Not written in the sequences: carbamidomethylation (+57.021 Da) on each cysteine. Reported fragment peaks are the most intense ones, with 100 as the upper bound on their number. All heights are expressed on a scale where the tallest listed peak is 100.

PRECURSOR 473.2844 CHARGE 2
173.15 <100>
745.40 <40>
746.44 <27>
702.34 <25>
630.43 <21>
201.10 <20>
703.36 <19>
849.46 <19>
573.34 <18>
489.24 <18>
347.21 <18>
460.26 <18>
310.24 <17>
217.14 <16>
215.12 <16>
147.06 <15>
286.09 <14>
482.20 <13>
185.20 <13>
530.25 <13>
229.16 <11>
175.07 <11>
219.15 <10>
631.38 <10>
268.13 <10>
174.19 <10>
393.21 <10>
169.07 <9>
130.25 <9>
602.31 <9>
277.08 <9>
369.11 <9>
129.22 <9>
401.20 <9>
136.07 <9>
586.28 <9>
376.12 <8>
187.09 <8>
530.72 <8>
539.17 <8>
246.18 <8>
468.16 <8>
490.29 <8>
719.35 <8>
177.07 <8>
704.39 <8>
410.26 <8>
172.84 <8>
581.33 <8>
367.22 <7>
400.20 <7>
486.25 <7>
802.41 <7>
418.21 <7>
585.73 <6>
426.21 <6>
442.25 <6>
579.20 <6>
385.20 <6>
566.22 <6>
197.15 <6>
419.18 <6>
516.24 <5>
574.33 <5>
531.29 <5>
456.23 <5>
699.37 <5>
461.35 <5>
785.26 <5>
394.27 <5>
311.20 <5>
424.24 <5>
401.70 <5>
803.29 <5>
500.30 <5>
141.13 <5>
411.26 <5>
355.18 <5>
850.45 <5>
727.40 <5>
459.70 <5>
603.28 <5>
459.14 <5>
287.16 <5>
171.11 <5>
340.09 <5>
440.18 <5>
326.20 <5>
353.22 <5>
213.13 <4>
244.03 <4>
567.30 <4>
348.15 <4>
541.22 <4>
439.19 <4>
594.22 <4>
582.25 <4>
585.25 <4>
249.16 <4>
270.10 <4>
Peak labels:
| m/z | ion |
|---|---|
| 147.06 | y1 |
| 246.18 | y2 |
| 347.21 | y3 |
| 460.26 | y4 |
| 573.34 | y5 |
| 630.43 | y6 |
| 745.40 | y7 |
| 201.10 | b2 |
| 486.25 | b5 |
| 229.16 | y2-NH3 |
| 442.25 | y4-H2O |
| 727.40 | y7-H2O |
| 355.18 | b4-H2O |
| 468.16 | b5-H2O |
| 581.33 | b6-H2O |
| 173.15 | a2 |
| 461.35 | y4 iso1 |
| 574.33 | y5 iso1 |
| 631.38 | y6 iso1 |
Best candidate: SLDGLLTVK [99%]
Theoretical neutral mass: 944.5542 Da
Precursor error: -0.0 ppm
Protein match: Phage Tail Collar (Tery_1091, Q116W7)
Organism: Trichodesmium erythraeum
Measured neutral mass: 944.554 Da

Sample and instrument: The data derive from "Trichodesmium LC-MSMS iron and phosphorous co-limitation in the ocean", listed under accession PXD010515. Source species: Trichodesmium erythraeum IMS101. Recorded for this sample: strain: IMS101. The peptides come from proteins digested with trypsin. Measured on Orbitrap Fusion. Fragment m/z values are accurate only to about 0.5.